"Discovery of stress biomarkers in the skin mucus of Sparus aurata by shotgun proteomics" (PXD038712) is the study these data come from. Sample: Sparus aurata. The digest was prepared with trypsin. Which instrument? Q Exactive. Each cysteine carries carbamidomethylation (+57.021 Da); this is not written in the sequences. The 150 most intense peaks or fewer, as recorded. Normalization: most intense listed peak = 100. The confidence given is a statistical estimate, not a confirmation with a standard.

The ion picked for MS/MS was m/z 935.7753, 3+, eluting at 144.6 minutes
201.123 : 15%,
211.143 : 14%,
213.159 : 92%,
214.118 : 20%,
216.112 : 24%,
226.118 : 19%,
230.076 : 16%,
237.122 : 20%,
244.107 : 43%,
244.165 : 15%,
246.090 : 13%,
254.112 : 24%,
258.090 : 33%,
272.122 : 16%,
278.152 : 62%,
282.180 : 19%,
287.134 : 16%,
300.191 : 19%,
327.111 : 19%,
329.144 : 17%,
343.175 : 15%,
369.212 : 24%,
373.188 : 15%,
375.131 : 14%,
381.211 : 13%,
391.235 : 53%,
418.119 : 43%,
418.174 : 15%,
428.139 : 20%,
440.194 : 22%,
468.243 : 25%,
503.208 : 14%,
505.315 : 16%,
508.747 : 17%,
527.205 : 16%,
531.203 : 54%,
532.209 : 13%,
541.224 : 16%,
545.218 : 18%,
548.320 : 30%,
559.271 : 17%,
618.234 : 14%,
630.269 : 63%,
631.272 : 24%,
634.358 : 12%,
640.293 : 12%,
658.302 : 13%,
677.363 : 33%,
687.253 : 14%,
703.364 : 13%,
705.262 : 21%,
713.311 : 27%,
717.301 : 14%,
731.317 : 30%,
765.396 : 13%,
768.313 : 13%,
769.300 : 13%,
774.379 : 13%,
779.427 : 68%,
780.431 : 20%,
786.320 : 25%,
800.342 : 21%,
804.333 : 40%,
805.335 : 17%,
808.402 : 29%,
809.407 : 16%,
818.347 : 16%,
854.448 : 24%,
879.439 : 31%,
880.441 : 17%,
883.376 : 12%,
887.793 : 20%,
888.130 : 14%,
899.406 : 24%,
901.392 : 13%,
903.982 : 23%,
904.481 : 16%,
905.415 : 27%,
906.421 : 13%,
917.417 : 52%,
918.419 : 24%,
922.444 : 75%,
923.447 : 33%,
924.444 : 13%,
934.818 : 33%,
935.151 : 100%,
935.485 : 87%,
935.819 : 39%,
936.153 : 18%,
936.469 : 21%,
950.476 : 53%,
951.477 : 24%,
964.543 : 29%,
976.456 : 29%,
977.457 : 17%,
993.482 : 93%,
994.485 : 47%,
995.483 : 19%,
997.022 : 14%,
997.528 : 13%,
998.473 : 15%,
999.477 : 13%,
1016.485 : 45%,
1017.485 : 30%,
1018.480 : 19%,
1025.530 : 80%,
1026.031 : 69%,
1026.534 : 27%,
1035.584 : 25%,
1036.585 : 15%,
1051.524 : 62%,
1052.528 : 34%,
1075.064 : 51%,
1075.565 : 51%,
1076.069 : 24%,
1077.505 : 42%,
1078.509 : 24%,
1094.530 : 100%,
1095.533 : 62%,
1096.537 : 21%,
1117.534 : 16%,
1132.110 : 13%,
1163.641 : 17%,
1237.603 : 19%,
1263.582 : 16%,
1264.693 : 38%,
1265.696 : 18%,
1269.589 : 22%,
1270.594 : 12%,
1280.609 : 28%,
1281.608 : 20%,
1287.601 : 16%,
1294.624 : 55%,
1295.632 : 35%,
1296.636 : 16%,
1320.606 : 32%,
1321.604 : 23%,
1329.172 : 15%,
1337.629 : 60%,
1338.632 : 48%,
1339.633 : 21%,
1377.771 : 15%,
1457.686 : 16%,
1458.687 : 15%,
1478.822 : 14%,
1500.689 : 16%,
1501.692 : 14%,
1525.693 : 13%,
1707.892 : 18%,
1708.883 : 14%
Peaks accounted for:
278.15,y2+ +MK
391.24,y3+ +I
548.32,y4+ +R(cit)
677.36,y5+ +E
808.40,y6+ +M
922.44,y7+ +N
993.48,y8+ +A
1094.53,y9+ +T
1280.61,y10+ +W
1337.63,y11+ +G
1500.69,y12+ +Y
213.16,b2+ +LV
300.19,b3+ +S
804.33,b7+
917.42,b8+ +I
1016.49,b9+ +V
1117.53,b10+ +T
1525.69,b14+
905.42,y7-NH3+
976.46,y8-NH3+
1077.51,y9-NH3+
1263.58,y10-NH3+
1320.61,y11-NH3+
282.18,b3-H2O+
369.21,b4-H2O+
786.32,b7-H2O+
899.41,b8-H2O+
998.47,b9-H2O+
1287.60,b12-H2O+
254.11,SSP-H2O internal
272.12,SSP internal
287.13,TAN internal
373.19,CIV internal
375.13,NME internal
418.12,PCC internal
418.17,MER(cit) internal
531.20,PCCI internal
630.27,PCCIV internal
731.32,PCCIVT internal
532.21,PCCI internal 13C
631.27,PCCIV internal 13C
805.34,b7+ 13C
809.41,y6+ 13C
906.42,y7-NH3+ 13C
918.42,b8+ 13C
923.45,y7+ 13C
924.44,y7+ 13C2
977.46,y8-NH3+ 13C
994.49,y8+ 13C
995.48,y8+ 13C2
999.48,b9-H2O+ 13C
1017.49,b9+ 13C
1018.48,b9+ 13C2
1078.51,y9-NH3+ 13C
1095.53,y9+ 13C
1096.54,y9+ 13C2
1281.61,y10+ 13C
1321.60,y11-NH3+ 13C
1338.63,y11+ 13C
1339.63,y11+ 13C2
1501.69,y12+ 13C
Top hit: LVSSPCCIVTSTYGWTANMER(cit)IMK
Probability correct: 90%
PTMs: citrullination on R21; Intensity explained: 47%; Cleavages seen: 17 of 23; Order not fixed by the main ion series: L1-V2, S4-C7, S11-T12, M23-K24